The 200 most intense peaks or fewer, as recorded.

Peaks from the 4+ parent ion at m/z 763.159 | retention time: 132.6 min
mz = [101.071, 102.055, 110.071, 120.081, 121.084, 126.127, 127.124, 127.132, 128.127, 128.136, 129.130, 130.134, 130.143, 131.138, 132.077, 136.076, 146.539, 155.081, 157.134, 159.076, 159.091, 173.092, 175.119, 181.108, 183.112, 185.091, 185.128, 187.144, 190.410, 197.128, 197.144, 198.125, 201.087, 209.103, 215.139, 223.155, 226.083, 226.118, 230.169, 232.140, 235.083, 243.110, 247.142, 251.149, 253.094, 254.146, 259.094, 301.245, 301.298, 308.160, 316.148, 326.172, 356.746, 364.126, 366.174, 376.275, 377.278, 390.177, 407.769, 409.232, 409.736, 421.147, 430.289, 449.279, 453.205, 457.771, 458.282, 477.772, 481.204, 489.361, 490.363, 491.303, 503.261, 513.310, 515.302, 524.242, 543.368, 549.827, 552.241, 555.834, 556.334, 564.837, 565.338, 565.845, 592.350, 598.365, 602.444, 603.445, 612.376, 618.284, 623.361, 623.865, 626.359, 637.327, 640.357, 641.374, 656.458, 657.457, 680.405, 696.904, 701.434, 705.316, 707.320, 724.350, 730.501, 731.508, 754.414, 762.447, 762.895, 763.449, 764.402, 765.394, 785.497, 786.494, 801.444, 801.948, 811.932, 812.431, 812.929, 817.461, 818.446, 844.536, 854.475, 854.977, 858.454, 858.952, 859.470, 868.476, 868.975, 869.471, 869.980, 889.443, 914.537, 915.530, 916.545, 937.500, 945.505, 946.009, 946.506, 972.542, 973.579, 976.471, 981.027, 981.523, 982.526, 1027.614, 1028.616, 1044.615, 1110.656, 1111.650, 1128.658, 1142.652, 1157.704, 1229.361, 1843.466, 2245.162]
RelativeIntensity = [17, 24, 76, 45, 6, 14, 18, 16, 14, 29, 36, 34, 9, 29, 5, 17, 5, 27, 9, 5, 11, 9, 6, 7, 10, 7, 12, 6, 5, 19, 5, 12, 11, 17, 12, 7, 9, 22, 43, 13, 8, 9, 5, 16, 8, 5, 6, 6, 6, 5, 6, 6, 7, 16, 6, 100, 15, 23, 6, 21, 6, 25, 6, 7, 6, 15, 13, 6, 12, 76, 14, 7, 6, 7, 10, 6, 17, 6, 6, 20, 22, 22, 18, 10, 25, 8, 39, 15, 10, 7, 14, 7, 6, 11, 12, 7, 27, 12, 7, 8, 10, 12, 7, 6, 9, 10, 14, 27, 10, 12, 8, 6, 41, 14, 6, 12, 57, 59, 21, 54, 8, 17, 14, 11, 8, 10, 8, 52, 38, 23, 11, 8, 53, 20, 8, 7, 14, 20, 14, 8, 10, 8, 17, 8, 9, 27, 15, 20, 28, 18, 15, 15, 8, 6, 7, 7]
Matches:
  (tmt)-VADALTTAVAHLDDLPGALSALSDLHAY (99%)
Chemical formula: C133[13C]4H218N33[15N]O44; Explained intensity: 35%; Bonds covered: 16 of 27; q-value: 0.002
Assigned peaks: 390.177: y(3), 503.261: y(4), 618.284: y(5), 705.316: y(6), 889.443: y(8), 976.471: y(9), 515.302: b(3), 972.542: b(8), 1142.652: b(10), 640.357: b(11)++, 696.904: b(12)++, 754.414: b(13)++, 811.932: b(14)++, 868.476: b(15)++, 945.505: b(17)++, 981.027: b(18)++, 859.470: b(15)-H2O++, 301.245: a(1), 226.118: int(PGA), 316.148: int(LSD), 326.172: int(DLP), 366.174: int(HLD), 453.205: int(SDLH), 481.204: int(HLDD), 110.071: imm. H, 136.076: imm. Y, 230.169: tag ion, 126.127: reporter ion, 127.124: reporter ion, 127.132: reporter ion, 128.127: reporter ion, 128.136: reporter ion, 129.130: reporter ion, 130.134: reporter ion, 130.143: reporter ion, 131.138: reporter ion, 812.431: b(14)++ 13C, 812.929: b(14)++ 13C2, 868.975: b(15)++ 13C, 869.471: b(15)++ 13C2, 869.980: b(15)++ 13C3, 946.009: b(17)++ 13C, 946.506: b(17)++ 13C2, 981.523: b(18)++ 13C

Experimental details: Sample origin: Canis lupus familiaris. Experimental condition: material: cerebrospinal fluid. Peptides were produced with trypsin as the protease. Data were collected on Q Exactive Plus.